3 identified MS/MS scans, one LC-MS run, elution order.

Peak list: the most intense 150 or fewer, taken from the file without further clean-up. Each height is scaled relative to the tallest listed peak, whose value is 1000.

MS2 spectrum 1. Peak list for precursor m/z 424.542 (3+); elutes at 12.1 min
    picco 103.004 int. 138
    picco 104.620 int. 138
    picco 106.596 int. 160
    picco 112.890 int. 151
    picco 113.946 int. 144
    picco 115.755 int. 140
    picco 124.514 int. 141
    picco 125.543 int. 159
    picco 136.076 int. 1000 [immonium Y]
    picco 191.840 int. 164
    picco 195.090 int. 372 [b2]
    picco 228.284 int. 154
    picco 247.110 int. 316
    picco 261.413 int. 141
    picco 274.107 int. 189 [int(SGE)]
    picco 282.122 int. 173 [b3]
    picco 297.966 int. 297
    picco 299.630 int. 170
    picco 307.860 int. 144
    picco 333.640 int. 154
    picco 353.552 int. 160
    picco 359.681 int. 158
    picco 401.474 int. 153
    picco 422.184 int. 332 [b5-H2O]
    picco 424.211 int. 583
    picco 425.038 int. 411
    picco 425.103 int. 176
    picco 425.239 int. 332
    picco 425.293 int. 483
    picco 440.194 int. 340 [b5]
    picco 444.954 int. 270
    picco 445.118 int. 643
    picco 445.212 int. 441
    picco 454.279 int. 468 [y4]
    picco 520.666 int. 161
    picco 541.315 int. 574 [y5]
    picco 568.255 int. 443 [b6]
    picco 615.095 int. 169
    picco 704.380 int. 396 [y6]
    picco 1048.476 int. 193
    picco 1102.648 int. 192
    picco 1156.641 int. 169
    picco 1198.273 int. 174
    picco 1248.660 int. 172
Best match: GHSSAQYSGEIK[Label:13C(6)15N(2)] (0.99)
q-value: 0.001; Source protein: Inhibitor of g-type lysozyme (pliG, P76002); Organism: Escherichia coli

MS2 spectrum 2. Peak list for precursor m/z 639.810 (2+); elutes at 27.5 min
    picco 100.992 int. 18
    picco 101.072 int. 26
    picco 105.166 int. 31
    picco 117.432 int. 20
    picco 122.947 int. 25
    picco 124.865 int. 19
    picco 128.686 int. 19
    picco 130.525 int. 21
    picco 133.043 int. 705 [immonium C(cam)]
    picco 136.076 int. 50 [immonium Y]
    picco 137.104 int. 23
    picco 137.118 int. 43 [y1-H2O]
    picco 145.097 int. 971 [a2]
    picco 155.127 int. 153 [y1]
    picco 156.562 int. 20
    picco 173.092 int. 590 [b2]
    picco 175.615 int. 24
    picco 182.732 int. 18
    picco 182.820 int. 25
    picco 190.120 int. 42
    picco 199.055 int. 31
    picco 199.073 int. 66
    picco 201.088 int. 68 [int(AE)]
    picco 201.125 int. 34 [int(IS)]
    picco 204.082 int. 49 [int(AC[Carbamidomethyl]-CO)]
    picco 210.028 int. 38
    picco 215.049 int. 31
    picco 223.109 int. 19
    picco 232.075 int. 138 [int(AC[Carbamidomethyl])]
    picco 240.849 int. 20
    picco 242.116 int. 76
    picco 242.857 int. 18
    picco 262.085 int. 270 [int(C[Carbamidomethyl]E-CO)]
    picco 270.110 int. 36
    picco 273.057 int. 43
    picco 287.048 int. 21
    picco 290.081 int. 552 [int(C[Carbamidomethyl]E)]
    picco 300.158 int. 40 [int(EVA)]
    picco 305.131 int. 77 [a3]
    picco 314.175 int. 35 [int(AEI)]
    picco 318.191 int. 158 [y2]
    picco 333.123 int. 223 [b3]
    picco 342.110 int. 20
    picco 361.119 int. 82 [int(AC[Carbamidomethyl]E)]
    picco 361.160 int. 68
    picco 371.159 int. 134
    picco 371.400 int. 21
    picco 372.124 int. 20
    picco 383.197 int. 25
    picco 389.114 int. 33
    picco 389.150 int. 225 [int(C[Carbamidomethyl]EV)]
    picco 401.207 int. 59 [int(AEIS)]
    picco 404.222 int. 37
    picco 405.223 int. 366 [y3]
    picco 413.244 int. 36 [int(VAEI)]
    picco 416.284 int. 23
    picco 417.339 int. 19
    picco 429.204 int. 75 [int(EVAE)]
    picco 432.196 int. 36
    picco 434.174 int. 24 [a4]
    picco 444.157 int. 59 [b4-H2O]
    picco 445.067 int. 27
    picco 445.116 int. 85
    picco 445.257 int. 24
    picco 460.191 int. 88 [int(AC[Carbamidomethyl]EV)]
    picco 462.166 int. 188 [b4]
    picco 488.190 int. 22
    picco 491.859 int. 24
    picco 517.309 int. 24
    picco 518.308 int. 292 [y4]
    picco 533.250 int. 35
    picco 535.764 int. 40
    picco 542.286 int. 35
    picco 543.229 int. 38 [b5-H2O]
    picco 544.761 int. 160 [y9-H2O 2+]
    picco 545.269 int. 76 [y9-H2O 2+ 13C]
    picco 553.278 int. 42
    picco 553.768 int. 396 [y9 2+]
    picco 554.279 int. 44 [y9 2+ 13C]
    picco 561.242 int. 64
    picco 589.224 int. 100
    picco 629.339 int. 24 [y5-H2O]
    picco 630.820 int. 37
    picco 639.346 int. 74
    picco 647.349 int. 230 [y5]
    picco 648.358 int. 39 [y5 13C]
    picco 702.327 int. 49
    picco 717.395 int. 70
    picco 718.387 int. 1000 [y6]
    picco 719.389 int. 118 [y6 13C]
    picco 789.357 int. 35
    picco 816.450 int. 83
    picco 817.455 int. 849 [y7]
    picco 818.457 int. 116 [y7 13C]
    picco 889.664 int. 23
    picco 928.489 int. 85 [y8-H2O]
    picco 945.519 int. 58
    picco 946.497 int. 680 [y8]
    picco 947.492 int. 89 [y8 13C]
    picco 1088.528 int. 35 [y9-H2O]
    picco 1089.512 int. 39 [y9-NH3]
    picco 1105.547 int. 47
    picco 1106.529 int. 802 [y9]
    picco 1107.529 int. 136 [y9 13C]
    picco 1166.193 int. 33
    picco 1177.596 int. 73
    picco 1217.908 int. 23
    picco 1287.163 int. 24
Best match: TAC[Carbamidomethyl]EVAEISYK[Label:13C(6)15N(2)] (0.99)
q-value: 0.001; Source protein: cAMP-activated global transcriptional regulator CRP (crp, P0ACK0); Organism: Escherichia coli

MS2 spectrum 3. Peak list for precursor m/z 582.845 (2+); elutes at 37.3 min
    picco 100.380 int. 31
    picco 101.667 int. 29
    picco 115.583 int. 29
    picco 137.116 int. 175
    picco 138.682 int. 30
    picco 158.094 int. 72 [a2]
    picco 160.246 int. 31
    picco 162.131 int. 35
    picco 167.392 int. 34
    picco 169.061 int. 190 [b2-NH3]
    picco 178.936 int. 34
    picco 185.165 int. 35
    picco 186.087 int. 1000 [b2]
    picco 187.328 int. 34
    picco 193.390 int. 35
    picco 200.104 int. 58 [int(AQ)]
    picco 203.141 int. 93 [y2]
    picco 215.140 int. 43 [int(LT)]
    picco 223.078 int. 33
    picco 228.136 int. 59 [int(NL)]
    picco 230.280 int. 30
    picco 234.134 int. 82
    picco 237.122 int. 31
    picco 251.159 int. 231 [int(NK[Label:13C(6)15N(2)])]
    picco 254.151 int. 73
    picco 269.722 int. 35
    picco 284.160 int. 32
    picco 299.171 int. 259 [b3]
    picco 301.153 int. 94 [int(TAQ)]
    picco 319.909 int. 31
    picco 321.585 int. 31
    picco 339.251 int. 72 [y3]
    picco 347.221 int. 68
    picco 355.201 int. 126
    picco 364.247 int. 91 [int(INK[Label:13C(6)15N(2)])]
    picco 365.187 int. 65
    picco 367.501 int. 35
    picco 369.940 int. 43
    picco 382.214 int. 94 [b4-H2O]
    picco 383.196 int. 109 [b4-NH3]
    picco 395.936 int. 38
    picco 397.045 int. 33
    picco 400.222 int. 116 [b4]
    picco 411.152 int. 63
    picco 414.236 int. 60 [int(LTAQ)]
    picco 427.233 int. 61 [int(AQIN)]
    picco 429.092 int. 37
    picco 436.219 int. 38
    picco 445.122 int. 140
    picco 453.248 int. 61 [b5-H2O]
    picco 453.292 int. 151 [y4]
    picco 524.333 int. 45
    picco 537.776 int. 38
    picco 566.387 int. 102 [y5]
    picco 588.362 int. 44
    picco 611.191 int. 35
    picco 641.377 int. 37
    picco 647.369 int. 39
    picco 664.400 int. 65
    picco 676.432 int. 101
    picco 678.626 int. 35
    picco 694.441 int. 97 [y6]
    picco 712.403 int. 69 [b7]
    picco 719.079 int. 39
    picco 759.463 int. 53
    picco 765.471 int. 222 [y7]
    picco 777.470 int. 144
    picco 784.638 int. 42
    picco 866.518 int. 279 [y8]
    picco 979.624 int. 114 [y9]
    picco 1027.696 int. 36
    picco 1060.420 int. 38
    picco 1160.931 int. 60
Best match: ANLTAQINK[Label:13C(6)15N(2)]LA (0.99)
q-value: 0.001; Source protein: Small ribosomal subunit protein bS20 (rpsT, P0A7U9); Organism: Escherichia coli

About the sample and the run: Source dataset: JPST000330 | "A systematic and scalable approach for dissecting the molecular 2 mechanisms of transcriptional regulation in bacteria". organism=Escherichia coli. Protease used: trypsin. Fragmentation was carried out by HCD, with LTQ Orbitrap Elite as the instrument.